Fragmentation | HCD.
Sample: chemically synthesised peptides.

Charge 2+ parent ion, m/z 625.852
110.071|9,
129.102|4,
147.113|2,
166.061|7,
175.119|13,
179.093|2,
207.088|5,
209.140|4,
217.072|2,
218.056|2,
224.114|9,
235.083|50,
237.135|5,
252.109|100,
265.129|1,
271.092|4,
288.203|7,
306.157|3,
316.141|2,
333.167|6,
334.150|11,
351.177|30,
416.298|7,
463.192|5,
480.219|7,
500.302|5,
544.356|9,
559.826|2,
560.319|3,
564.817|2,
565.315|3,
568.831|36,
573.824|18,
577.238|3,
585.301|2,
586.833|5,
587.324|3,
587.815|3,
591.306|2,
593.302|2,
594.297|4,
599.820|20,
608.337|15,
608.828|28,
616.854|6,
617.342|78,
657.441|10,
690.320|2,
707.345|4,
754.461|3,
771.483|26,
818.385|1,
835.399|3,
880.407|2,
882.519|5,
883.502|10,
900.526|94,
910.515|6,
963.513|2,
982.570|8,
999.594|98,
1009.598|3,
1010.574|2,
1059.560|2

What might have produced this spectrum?
NHVENLQKLR
Est. probability: 0.99

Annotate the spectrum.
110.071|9 immonium H,
129.102|4 n/a,
147.113|2 n/a,
166.061|7 n/a,
175.119|13 y1+,
179.093|2 n/a,
207.088|5 n/a,
209.140|4 internal HV-CO,
217.072|2 n/a,
218.056|2 n/a,
224.114|9 a2+,
235.083|50 b2-NH3+,
237.135|5 internal HV,
252.109|100 b2+,
265.129|1 n/a,
271.092|4 n/a,
288.203|7 y2+,
306.157|3 n/a,
316.141|2 n/a,
333.167|6 b3-H2O+,
334.150|11 b3-NH3+,
351.177|30 b3+,
416.298|7 y3+,
463.192|5 b4-NH3+,
480.219|7 b4+,
500.302|5 y8++,
544.356|9 y4+,
559.826|2 y9-H2O++,
560.319|3 y9-NH3++,
564.817|2 n/a,
565.315|3 n/a,
568.831|36 y9++,
573.824|18 n/a,
577.238|3 b5-NH3+,
585.301|2 n/a,
586.833|5 n/a,
587.324|3 n/a,
587.815|3 n/a,
591.306|2 n/a,
593.302|2 n/a,
594.297|4 n/a,
599.820|20 n/a,
608.337|15 n/a,
608.828|28 n/a,
616.854|6 n/a,
617.342|78 precursor-NH3++,
657.441|10 y5+,
690.320|2 b6-NH3+,
707.345|4 b6+,
754.461|3 y6-NH3+,
771.483|26 y6+,
818.385|1 b7-NH3+,
835.399|3 b7+,
880.407|2 n/a,
882.519|5 y7-H2O+,
883.502|10 y7-NH3+,
900.526|94 y7+,
910.515|6 n/a,
963.513|2 n/a,
982.570|8 y8-NH3+,
999.594|98 y8+,
1009.598|3 n/a,
1010.574|2 n/a,
1059.560|2 b9-NH3+

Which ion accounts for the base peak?
m/z 252.109 is assigned as b2+, that is, the first 2 residues (NH), charge 1+.

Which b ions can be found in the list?
b2, b3, b4, b6 and b7.

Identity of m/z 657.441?
mz=657.441; ion=y5+; description=the last 5 residues (LQKLR), charge 1+

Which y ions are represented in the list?
y1, y2, y3, y4, y5, y6, y7, y8 and y9.